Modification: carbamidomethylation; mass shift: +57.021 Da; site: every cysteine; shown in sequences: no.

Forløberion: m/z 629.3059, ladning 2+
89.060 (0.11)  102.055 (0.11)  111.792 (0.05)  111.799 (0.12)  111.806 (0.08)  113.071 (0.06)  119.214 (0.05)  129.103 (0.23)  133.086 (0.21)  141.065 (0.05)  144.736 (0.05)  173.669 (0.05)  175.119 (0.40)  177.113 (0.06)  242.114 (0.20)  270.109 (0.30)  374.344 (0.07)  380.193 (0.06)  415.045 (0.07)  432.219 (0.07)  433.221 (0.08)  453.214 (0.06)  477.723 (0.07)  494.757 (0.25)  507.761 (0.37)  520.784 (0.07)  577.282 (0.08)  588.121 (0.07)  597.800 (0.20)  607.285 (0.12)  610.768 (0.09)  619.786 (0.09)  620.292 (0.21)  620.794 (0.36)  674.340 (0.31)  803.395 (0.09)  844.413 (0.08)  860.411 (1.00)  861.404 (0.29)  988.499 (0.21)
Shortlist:
1. [+26.0157]-NEKGEIEQER [85%]
Precursor mass error: -1.9 ppm; Backbone bonds with an ion: 8 of 9; Observed mass: 1256.597 Da
Peaks accounted for: 175.119: y1 | 432.219: y3 | 674.340: y5 | 803.395: y6 | 860.411: y7 | 988.499: y8 | 494.757: y8 2+ | 141.065: b1 | 270.109: b2 | 477.723: b8 2+ | 380.193: b3-H2O | 113.071: a1 | 242.114: a2 | 620.292: prec-H2O 2+ | 620.794: prec-NH3 2+ | 102.055: imm. E

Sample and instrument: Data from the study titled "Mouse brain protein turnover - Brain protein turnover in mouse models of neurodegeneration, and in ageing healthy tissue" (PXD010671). Organism of origin: Mus musculus. Sample details: medium: heavy lysine (13C6-lysine) diet. Digested with trypsin. Instrument: Q Exactive (fragmentation by HCD).